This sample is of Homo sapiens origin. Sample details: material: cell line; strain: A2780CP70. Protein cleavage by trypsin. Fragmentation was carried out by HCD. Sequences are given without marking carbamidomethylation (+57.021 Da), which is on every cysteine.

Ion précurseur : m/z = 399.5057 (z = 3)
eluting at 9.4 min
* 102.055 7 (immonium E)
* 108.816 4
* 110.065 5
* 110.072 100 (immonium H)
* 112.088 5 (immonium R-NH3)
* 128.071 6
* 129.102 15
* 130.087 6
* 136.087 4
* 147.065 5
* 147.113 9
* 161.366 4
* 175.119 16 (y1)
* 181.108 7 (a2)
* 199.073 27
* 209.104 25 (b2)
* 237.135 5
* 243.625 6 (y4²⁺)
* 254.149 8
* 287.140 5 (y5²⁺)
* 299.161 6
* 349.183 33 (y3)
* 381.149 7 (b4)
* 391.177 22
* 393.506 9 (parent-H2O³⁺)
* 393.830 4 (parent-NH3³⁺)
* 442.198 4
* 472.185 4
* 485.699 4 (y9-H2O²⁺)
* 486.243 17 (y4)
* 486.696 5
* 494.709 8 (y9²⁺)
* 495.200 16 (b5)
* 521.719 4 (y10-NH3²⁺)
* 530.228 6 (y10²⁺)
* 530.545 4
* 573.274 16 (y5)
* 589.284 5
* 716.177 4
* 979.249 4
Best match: HAGN[+0.9840]NESHSSR
Reliability: 0.75
Other candidates: HAGNN[+0.9840]ESHSSR, probability 0.20
The fragments leave the site open.
From protein: Phosphatidylserine synthase 1 (PTDSS1, P48651)
Organism: Homo sapiens
Neutral mass: 1195.495 Da